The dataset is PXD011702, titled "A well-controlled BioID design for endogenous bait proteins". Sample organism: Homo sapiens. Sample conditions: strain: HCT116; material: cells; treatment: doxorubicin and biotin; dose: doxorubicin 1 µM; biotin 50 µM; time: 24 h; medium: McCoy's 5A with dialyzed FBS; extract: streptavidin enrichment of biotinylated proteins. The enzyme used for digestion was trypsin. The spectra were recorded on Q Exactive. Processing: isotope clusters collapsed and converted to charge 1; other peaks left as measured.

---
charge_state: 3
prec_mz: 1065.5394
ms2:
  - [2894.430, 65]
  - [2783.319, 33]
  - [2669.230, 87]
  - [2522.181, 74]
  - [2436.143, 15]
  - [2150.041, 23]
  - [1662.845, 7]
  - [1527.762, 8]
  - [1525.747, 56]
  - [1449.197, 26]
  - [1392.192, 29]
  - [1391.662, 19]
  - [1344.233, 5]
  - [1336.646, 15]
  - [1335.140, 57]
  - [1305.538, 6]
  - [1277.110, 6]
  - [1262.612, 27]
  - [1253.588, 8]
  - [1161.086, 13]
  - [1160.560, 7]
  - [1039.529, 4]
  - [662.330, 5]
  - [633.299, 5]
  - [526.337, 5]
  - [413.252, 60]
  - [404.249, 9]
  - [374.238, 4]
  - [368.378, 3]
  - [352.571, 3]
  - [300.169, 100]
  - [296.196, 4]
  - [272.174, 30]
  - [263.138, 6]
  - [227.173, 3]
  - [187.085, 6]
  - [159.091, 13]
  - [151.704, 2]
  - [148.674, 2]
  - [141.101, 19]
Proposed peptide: LWLLFSDAVTDLASHPGYYGNLVEESLGK
Confidence: 0.90
Formula: C148H220N34O45; Theoretical neutral mass: 3193.5972 Da; Explained intensity: 63%; Cleavages seen: 9 of 28; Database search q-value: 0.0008; Protein: TBC1 domain family member 8 (TBC1D8, O95759); Protein positions: 514-542; Organism: Homo sapiens; Observed mass: 3193.596 Da
Interpreted peaks: {"159.091": "immonium W", "227.173": "LL internal", "272.174": "a_2", "300.169": "b_2", "404.249": "y_4", "413.252": "b_3", "526.337": "b_4", "662.330": "y_6", "1160.560": "y_22(2+)", "1335.140": "y_25(2+)", "1391.662": "y_26(2+)", "1525.747": "y_14", "2150.041": "b_19", "2522.181": "y_24", "2669.230": "y_25"}